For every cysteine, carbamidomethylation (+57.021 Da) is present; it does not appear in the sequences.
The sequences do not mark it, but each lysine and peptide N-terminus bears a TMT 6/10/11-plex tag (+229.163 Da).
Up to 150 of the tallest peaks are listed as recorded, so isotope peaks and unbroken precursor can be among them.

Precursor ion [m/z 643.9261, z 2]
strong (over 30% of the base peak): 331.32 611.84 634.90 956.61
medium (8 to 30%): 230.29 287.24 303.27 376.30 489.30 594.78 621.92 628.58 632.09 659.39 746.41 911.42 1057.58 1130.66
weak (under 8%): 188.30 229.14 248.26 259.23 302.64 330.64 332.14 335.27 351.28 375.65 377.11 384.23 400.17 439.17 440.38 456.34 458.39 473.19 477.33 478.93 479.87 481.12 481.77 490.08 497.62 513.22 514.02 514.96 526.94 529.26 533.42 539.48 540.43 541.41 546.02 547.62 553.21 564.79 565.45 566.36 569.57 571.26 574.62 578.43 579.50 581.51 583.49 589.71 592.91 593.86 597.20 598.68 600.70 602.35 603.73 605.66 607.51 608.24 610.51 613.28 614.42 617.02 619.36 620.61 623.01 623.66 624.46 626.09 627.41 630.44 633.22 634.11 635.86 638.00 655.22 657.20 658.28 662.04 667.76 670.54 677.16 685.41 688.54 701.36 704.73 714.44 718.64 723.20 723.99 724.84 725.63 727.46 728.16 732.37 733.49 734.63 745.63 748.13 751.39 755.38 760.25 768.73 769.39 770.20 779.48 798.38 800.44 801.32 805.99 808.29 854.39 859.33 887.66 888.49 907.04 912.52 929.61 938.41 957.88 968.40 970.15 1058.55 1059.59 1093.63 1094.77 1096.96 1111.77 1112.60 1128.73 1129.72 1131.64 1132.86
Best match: TPISGLLK
ID confidence: 0.80
Alternative assignments: TPLSGILK [0.15]
Mass alone cannot separate the I and L versions.
Observed mass: 1285.838 Da
What each peak is under the best match: 303.27 (a_1), 331.32 (b_1), 376.30 (y_1), 377.11 (y_1 M+1), 489.30 (y_2), 513.22 (a_3), 541.41 (b_3), 602.35 (y_3), 628.58 (b_4), 634.90 (p-H2O²⁺), 659.39 (y_4), 685.41 (b_5), 746.41 (y_5), 798.38 (b_6), 911.42 (b_7), 912.52 (b_7 M+1), 956.61 (y_7)

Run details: Sample organism: Paratrimastix pyriformis. The sample: material: cells; tmt channels: differential centrifugation subcellular fractions (LOPIT). The protein sample was treated with trypsin for digestion. The fragmentation method was CID, and the measurements were made on Orbitrap Fusion. The fragment scans are low resolution (about ±0.5 m/z).